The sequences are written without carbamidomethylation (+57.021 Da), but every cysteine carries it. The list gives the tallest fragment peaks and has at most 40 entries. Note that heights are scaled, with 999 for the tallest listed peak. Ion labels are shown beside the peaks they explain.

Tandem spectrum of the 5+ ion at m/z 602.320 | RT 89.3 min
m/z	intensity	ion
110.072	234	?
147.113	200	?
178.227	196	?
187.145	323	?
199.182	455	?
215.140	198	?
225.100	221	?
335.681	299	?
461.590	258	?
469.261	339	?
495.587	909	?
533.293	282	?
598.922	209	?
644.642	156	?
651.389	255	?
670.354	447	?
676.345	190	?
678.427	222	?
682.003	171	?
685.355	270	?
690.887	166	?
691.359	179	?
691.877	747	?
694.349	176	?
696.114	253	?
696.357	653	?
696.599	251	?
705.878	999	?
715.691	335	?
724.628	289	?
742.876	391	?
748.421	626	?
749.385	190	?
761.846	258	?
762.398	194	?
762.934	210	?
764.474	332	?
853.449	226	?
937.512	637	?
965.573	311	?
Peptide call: no peptide assigned
Observed mass: 3006.564 Da

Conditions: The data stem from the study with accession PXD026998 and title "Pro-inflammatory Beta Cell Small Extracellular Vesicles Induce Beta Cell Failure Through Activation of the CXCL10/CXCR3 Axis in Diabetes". The origin of the sample is Mus musculus. Recorded for this sample: strain: MIN6; material: small extracellular vesicles from beta cells; treatment: pro-inflammatory cytokines. Enzymatic digestion was performed using trypsin. Run on Orbitrap Fusion Lumos, fragmented with HCD.